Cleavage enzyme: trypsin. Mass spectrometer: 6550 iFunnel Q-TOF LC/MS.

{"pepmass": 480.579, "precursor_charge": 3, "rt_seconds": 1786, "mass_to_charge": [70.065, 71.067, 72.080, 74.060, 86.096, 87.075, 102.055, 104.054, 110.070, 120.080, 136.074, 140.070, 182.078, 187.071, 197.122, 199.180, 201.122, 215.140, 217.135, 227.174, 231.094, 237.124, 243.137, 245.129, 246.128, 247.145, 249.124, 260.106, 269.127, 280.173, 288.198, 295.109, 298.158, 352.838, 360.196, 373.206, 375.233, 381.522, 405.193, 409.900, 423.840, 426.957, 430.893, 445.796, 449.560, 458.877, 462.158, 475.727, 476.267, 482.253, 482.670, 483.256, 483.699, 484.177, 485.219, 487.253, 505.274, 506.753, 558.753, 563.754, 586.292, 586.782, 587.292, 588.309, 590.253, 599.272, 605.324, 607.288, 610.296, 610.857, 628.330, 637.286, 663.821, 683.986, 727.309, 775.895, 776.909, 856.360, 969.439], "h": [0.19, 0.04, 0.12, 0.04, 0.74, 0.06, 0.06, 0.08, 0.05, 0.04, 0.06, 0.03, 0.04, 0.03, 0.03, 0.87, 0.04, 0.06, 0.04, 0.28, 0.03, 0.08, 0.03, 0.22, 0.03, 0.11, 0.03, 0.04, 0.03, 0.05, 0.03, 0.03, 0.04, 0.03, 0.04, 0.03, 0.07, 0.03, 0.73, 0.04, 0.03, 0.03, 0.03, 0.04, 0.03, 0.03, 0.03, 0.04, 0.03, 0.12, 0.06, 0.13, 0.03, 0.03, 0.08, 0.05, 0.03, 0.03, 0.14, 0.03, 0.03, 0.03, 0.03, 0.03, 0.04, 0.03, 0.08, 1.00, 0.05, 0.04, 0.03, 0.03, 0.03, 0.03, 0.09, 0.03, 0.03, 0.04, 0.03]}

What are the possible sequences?
IIPFLEHDDANR - 0.99

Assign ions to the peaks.
y3 = 360.196, y5 = 590.253, y6 = 727.309, y7 = 856.360, y8 = 969.439, y8++ = 485.219, y9++ = 558.753, y10++ = 607.288, y11++ = 663.821, b2 = 227.174, b8++ = 483.256, a2 = 199.180, int DA = 187.071, int PF = 245.129, int PFLE = 487.253, immonium P = 70.065, immonium L/I = 86.096, immonium E = 102.055, immonium H = 110.070, immonium F = 120.080, immonium P isotope = 71.067

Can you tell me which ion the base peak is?
Ion y10++ is the peak at m/z 607.288: the last 10 residues (PFLEHDDANR), charge 2+.